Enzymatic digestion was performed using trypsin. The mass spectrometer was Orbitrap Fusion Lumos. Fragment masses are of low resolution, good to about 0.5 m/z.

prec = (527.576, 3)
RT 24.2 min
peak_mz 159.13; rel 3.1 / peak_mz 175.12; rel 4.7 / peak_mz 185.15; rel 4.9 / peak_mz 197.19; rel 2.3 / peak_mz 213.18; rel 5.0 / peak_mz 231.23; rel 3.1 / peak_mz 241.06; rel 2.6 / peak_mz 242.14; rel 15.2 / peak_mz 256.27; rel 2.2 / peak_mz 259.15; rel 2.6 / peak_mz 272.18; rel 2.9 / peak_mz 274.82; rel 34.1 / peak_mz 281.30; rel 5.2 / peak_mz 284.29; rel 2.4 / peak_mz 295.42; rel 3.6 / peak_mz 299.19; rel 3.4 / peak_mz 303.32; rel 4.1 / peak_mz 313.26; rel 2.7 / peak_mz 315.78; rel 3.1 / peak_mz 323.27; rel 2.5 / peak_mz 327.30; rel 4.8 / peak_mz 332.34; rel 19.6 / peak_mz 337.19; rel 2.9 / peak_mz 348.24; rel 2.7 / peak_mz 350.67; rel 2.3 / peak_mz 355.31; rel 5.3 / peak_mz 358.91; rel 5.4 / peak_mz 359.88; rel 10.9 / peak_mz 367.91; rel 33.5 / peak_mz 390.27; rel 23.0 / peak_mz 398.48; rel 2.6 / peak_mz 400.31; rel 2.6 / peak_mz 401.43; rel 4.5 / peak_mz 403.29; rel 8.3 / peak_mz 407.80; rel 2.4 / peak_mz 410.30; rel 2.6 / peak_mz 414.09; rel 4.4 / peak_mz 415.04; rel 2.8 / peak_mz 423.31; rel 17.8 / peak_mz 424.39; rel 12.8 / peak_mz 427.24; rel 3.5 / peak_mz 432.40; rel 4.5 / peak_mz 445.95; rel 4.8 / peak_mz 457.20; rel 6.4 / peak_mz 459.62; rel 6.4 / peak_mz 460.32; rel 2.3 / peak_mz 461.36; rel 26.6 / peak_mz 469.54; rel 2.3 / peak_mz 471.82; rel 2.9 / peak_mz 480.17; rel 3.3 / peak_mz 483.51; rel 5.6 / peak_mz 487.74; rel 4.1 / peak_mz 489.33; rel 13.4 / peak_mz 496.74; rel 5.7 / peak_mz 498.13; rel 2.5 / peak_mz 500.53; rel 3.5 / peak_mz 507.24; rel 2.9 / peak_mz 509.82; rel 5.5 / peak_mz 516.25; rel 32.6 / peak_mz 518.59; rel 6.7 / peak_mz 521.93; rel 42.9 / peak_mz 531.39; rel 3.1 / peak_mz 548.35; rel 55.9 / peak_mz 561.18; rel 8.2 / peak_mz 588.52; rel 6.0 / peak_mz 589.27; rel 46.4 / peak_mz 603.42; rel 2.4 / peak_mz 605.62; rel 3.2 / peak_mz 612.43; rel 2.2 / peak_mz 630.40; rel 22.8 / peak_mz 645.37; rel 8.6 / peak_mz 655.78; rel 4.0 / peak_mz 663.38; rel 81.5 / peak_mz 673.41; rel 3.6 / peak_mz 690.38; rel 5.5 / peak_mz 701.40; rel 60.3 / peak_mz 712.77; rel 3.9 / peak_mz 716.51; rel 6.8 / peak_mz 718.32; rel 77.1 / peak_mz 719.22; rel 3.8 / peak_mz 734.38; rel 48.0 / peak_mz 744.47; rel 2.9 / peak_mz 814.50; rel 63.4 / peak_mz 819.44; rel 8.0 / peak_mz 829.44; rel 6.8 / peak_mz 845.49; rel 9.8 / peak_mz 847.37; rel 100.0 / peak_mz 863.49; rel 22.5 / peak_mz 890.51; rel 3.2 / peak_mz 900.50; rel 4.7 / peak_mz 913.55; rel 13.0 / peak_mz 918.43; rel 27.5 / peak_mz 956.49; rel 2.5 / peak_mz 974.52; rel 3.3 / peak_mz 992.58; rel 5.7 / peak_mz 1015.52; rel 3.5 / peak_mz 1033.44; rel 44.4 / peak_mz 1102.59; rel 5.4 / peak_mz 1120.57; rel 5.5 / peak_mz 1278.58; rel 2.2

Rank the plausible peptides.
DRMWEEADSASKR, probability 0.98

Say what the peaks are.
y1 +R = 175.12 | y2 +K = 303.32 | y3 +S = 390.27 | y4 +A = 461.36 | y5 +S = 548.35 | y5++ = 274.82 | y6 +D = 663.38 | y6++ = 332.34 | y7 +A = 734.38 | y7++ = 367.91 | y8 +E = 863.49 | y8++ = 432.40 | y9 +E = 992.58 | y9++ = 496.74 | y12+++ +RMW = 489.33 | b2 +DR = 272.18 | b3 +M = 403.29 | b4 +W = 589.27 | b5 +E = 718.32 | b5++ = 359.88 | b6 +E = 847.37 | b7 +A = 918.43 | b8 +D = 1033.44 | b9 +S = 1120.57 | b9++ = 561.18 | b11 +AS = 1278.58 | y6-H2O = 645.37 | y8-H2O = 845.49 | y8-H2O++ = 423.31 | prec-H2O+++ = 521.93 | imm(W) = 159.13 | b5 isotope = 719.22

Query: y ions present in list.
y1, y2, y3, y4, y5, y6, y7, y8, y9 and y12.

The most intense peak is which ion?
The ion observed at m/z 847.37 is b6. It represents the first 6 residues (DRMWEE), charge 1+.